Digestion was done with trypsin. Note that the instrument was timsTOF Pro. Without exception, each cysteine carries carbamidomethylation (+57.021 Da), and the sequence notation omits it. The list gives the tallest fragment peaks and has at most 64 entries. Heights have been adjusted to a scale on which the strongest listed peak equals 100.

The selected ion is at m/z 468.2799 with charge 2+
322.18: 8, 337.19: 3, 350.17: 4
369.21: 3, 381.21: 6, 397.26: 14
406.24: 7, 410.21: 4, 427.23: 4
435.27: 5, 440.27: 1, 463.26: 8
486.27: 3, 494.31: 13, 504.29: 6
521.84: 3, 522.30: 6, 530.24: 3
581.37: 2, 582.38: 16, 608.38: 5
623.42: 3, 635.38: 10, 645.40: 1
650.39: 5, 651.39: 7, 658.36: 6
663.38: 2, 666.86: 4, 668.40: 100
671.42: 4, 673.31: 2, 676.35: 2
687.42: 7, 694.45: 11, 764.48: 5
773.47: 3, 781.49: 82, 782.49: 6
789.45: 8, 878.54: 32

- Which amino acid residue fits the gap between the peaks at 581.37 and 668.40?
  The match is serine (S): gap 87.03, residue mass 87.03.

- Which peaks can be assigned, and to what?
  397.26 = y3, 581.37 = y5, 668.40 = y6, 781.49 = y7, 878.54 = y8, 789.45 = b8, 650.39 = y6-H2O, 651.39 = y6-NH3, 337.19 = b4-H2O, 658.36 = b7-H2O, 435.27 = internal ALHI

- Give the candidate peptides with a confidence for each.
  GPISALHIK
Estimated confidence: almost certain
Other contenders: none found

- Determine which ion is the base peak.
  The signal at m/z 668.40 corresponds to y6, namely the last 6 residues (SALHIK), charge 1+.